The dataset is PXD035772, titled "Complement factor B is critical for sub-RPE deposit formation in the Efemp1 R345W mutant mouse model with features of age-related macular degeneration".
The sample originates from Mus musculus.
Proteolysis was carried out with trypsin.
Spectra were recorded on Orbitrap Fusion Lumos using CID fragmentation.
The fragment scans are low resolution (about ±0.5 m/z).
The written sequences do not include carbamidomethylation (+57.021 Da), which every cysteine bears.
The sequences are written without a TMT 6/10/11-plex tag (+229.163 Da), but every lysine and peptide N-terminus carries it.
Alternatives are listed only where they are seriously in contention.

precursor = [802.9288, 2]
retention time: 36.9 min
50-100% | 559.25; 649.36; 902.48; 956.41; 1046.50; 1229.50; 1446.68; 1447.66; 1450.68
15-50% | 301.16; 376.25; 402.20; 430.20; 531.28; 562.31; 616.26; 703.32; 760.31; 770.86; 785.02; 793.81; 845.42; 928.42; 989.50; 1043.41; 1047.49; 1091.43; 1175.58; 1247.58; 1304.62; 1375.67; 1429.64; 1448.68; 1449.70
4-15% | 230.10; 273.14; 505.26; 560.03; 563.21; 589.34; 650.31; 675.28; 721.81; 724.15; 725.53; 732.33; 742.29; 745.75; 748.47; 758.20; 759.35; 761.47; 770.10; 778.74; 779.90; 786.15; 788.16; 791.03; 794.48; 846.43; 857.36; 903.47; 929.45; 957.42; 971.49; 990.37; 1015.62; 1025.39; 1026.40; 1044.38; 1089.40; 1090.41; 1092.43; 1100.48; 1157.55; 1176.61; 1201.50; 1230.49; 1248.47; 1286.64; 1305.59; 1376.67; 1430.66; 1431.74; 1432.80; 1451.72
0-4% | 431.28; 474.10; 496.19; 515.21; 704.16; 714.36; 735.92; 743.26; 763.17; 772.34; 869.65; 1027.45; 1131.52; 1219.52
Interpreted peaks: 376.25 is y1 +K, 505.26 is y2 +E, 562.31 is y3 +G, 649.36 is y4 +S, 748.47 is y5 +V, 845.42 is y6 +P, 902.48 is y7 +G, 989.50 is y8 +S, 1046.50 is y9 +G, 1175.58 is y10 +Q[Deamidated], 1304.62 is y11 +E, 301.16 is b1 +A, 430.20 is b2 +E, 559.25 is b3 +Q[Deamidated], 616.26 is b4 +G, 703.32 is b5 +S, 760.31 is b6 +G, 857.36 is b7 +P, 956.41 is b8 +V, 1043.41 is b9 +S, 1100.48 is b10 +G, 1229.50 is b11 +E, 971.49 is y8-H2O, 1157.55 is y10-H2O, 1286.64 is y11-H2O, 742.29 is b6-H2O, 1025.39 is b9-H2O, 273.14 is a1, 402.20 is a2, 531.28 is a3, 675.28 is a5, 732.33 is a6, 928.42 is a8, 793.81 is prec-H2O++, 431.28 is b2 13C, 563.21 is y3 13C, 650.31 is y4 13C, 704.16 is b5 13C, 761.47 is b6 13C, 846.43 is y6 13C, 903.47 is y7 13C, 957.42 is b8 13C, 990.37 is y8 13C, 1044.38 is b9 13C, 1047.49 is y9 13C, 1176.61 is y10 13C, 1230.49 is b11 13C, 1305.59 is y11 13C
Likeliest peptide: AEQ[Deamidated]GSGPVSGEK (0.99)
Chemical formula: C62[13C]8H115N15[15N]2O25
Calculated mass: 1603.8459 Da
Precursor mass error: -1.8 ppm
Matched intensity: 64%
Bonds covered: 11 of 11
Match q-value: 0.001
Neutral mass: 1603.843 Da